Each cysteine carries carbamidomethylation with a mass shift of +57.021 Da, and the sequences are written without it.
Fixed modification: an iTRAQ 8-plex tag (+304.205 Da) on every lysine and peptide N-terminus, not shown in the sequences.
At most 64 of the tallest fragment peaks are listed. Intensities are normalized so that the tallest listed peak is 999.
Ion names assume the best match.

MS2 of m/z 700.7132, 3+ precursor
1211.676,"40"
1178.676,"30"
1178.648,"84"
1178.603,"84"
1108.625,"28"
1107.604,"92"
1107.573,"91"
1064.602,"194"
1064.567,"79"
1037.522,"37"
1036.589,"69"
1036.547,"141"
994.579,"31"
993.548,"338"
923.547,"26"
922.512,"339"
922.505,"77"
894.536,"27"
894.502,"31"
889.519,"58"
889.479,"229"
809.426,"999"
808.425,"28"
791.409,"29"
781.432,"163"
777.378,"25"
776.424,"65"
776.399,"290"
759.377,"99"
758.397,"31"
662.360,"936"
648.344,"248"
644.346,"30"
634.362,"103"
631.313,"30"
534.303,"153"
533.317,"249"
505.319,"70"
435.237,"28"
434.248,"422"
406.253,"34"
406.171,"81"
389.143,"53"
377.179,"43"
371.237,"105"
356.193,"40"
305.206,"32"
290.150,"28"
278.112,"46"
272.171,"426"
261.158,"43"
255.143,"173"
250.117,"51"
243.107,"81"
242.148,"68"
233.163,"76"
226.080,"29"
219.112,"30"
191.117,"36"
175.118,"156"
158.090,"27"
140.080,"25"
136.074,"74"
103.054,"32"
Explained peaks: y1 at 175.118; y2 at 272.171; y3 at 371.237; y4 at 534.303; y5 at 648.344; y6 at 776.399; y7 at 889.479; y8 at 1036.547; y9 at 1107.604; y10 at 1178.648; b1 at 434.248; b2 at 533.317; b3 at 662.360; b4 at 809.426; b5 at 922.512; b6 at 993.548; b7 at 1064.602; b8 at 1211.676; y1-NH3 at 158.090; y2-NH3 at 255.143; y5-NH3 at 631.313; y6-NH3 at 759.377; b3-H2O at 644.346; b4-H2O at 791.409; a1 at 406.253; a2 at 505.319; a3 at 634.362; a4 at 781.432; a7 at 1036.589; internal AF-CO at 191.117; internal AF at 219.112; internal FL-CO at 233.163; internal LQ at 242.148; internal QN at 243.107; internal NY-CO at 250.117; internal FL at 261.158; internal NY at 278.112; internal AAF at 290.150; internal LQN at 356.193; internal NYV at 377.179; internal QNY at 406.171; imm(Y) at 136.074
Best match: EVEFLAAFLQNYVPR
Est. probability: 0.99
Modifications: only the fixed ones
Precursor error: -8.6 ppm
Cleavages seen: 14 of 14
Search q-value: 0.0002
Protein match: VWFD domain-containing protein (FCGBP, A0ABI8AHQ9)
Position in protein: 78-92
Species: Felis catus
Residues the ladder does not order: none

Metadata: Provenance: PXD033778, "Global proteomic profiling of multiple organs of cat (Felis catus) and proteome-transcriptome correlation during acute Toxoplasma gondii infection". Sample organism: Felis catus. Sample details: time: 7 days post-infection. Enzyme used for proteolysis: trypsin. Tandem mass spectra were obtained on TripleTOF 5600.